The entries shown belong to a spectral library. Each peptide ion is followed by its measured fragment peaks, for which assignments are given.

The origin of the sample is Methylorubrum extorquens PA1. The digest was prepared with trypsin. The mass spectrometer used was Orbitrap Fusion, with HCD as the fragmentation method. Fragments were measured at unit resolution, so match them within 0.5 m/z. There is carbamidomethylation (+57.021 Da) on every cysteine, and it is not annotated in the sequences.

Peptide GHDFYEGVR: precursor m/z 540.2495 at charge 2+
112.2 ... 85
120.1 ... 318 imm(F)
129.2 ... 877
130.2 ... 113
136.2 ... 202 imm(Y)
143.2 ... 133
147.2 ... 138
157.2 ... 86
167.2 ... 243 a2
175.2 ... 215 y1
178.1 ... 264
191.2 ... 238
195.1 ... 848 b2
213.1 ... 95
214.1 ... 89
219.1 ... 101
244.1 ... 84
248.2 ... 89
287.3 ... 88
291.4 ... 496
292.2 ... 212
299.1 ... 98
310.1 ... 180 b3
314.2 ... 79 y3-NH3
331.2 ... 208 y3
357.0 ... 121
358.1 ... 108
366.4 ... 92
419.0 ... 80
430.6 ... 190
460.2 ... 97 y4
476.1 ... 133
487.0 ... 116
497.2 ... 100
502.5 ... 182
503.4 ... 89
505.9 ... 105
511.8 ... 97 y8(2+)
512.7 ... 176
513.8 ... 157
522.7 ... 753
523.4 ... 189
526.6 ... 139
531.4 ... 151 parent-H2O(2+)
534.1 ... 205
535.0 ... 109
551.4 ... 102
574.4 ... 243
575.2 ... 86
581.1 ... 123
582.4 ... 96
595.3 ... 108
621.0 ... 82
623.3 ... 175 y5
624.3 ... 210
671.9 ... 229
679.3 ... 86
681.0 ... 733
745.1 ... 435
770.4 ... 303 y6
771.3 ... 161 y6+i
843.5 ... 109
885.5 ... 1000 y7
886.4 ... 239 y7+i
Estimated confidence: near certain

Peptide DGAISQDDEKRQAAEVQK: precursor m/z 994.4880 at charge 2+
115.2 ... 153
173.1 ... 128 b2
201.1 ... 137
241.0 ... 125
244.1 ... 309 b3
265.0 ... 195
295.1 ... 437
359.1 ... 132
374.2 ... 209 y3
415.6 ... 194
446.2 ... 128
464.7 ... 258
486.5 ... 144
572.5 ... 127 b6
574.4 ... 157 y5
584.8 ... 141
627.3 ... 203
633.3 ... 205
639.8 ... 144
642.7 ... 140
645.6 ... 157 y6
659.0 ... 163
665.4 ... 200
680.4 ... 142
700.5 ... 175
707.6 ... 199
710.6 ... 137
718.9 ... 143
720.8 ... 145
727.1 ... 127
728.9 ... 242
731.2 ... 219
734.8 ... 154
736.9 ... 167
738.5 ... 205
743.4 ... 134 b14(2+)
745.9 ... 154
748.2 ... 127
750.9 ... 300
772.1 ... 136
773.5 ... 135 y7
803.4 ... 179
816.9 ... 338 y14(2+)
817.8 ... 120
819.0 ... 157
820.9 ... 122
836.0 ... 128
857.7 ... 225 b16(2+)
873.6 ... 130
878.5 ... 341
912.9 ... 202
919.6 ... 152
921.7 ... 271 b17(2+)
926.7 ... 156
928.9 ... 256
929.7 ... 327 y8
930.8 ... 435
931.5 ... 451 b9
937.5 ... 737
985.9 ... 865 parent-H2O(2+)
986.6 ... 1000
996.6 ... 243
1614.9 ... 141 b15 or y14-NH3
1615.8 ... 123
Estimated confidence: near certain